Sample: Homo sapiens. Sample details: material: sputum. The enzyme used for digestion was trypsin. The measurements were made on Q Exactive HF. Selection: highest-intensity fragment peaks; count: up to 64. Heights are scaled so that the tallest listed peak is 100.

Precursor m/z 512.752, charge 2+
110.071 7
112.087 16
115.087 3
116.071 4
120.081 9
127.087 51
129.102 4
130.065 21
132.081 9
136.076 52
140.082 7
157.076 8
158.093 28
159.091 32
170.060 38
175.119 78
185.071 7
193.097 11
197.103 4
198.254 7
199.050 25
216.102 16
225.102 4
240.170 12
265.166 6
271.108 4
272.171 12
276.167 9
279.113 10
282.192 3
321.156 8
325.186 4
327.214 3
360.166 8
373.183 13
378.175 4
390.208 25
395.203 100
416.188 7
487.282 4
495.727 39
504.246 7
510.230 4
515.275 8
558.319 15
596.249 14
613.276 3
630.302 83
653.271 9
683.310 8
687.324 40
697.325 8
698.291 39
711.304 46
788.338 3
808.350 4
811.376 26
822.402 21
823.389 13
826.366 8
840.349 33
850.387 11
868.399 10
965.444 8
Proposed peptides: {"[Carbamidomethyl]-RLGMDGYR": "likely, 70%", "something else": "unlikely, 30%"}
Observed mass: 1023.489 Da
Fragment ions: 112.087 -> imm(R-NH3), 136.076 -> imm(Y), 158.093 -> y_1-NH3, 175.119 -> y_1, 321.156 -> y_2-NH3, 327.214 -> b_2, 378.175 -> y_3-NH3, 395.203 -> y_3, 487.282 -> a_4, 510.230 -> y_4, 515.275 -> b_4, 613.276 -> b_5-NH3, 630.302 -> b_5, 687.324 -> b_6, 698.291 -> y_6, 811.376 -> y_7, 850.387 -> b_7